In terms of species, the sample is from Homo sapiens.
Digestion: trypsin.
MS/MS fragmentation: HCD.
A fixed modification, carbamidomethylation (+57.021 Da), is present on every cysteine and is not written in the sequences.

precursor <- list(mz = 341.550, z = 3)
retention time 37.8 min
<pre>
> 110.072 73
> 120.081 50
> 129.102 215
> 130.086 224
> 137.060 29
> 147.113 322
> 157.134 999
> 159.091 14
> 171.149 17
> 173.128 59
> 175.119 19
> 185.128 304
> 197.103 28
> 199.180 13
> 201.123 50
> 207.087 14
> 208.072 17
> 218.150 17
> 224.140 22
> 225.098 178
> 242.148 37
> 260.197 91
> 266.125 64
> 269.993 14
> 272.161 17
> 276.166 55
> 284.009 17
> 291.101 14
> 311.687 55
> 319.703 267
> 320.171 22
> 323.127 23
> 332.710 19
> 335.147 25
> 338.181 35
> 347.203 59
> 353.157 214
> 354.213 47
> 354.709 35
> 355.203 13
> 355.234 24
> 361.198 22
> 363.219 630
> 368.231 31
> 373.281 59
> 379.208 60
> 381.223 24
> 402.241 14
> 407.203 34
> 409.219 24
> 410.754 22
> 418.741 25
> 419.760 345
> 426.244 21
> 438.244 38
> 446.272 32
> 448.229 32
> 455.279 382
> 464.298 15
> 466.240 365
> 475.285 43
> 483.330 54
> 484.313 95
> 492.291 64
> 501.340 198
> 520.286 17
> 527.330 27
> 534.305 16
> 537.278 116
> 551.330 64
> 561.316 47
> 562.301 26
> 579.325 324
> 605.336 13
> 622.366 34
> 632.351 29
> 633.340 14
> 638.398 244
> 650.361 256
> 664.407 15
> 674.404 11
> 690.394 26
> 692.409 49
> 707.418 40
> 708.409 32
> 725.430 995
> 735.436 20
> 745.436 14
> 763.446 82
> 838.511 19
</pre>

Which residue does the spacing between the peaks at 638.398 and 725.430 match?
The gap is 87.032, which matches serine (S), residue mass 87.032.

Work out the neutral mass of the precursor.
It comes to 1021.628 Da, via (m/z − 1.00728) × 3.

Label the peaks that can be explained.
147.113,y1
260.197,y2
373.281,y3
501.340,y4
638.398,y5
319.703,y5++
725.430,y6
363.219,y6++
838.511,y7
419.760,y7++
455.279,y8++
185.128,b2
650.361,b6
763.446,b7
129.102,y1-H2O
130.086,y1-NH3
483.330,y4-H2O
484.313,y4-NH3
707.418,y6-H2O
708.409,y6-NH3
354.213,y6-H2O++
354.709,y6-NH3++
410.754,y7-H2O++
446.272,y8-H2O++
632.351,b6-H2O
633.340,b6-NH3
745.436,b7-H2O
157.134,a2
622.366,a6
173.128,int IS-CO
197.103,int SH-CO
201.123,int IS
207.087,int SH-H2O
225.098,int SH
242.148,int QL
266.125,int HQ
272.161,int AIS
320.171,int ISH-H2O
335.147,int SHQ-H2O
338.181,int ISH
353.157,int SHQ
355.234,int QLI
379.208,int HQL
409.219,int AISH
466.240,int ISHQ
492.291,int HQLI
110.072,Imm-H

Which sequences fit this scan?
LAISHQLIK
Match confidence: 99%